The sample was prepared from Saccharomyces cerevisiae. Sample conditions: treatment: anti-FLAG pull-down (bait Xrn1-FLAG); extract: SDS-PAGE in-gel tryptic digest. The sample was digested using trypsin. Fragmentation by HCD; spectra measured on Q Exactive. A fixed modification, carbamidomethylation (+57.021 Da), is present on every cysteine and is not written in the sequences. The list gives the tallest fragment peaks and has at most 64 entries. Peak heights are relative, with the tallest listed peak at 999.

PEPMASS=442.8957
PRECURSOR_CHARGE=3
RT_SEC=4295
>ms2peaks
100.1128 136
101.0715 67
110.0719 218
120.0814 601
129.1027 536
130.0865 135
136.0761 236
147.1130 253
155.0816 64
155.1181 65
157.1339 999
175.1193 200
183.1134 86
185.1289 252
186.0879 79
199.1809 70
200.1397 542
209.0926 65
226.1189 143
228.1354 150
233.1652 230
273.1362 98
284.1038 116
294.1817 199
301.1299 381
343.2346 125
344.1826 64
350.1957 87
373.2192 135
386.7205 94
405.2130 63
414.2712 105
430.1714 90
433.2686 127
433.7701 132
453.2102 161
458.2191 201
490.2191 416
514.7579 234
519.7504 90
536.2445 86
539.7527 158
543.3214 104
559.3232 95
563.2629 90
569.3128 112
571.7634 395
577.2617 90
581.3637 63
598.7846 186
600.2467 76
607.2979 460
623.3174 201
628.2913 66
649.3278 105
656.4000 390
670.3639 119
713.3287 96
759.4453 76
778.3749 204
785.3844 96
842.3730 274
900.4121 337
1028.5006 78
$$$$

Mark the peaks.
m/z 101.0715: imm(Q)
m/z 120.0814: imm(F)
m/z 129.1027: y1-H2O
m/z 130.0865: y1-NH3
m/z 147.1130: y1
m/z 157.1339: a2
m/z 185.1289: b2
m/z 294.1817: y2
m/z 405.2130: y3-NH3
m/z 514.7579: y8²⁺
m/z 563.2629: y9-NH3²⁺
m/z 569.3128: y4
m/z 598.7846: y10-NH3²⁺
m/z 607.2979: y10²⁺
m/z 670.3639: y5
m/z 785.3844: y6
m/z 900.4121: y7
m/z 1028.5006: y8

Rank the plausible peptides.
LANKDDTFQFK 0.99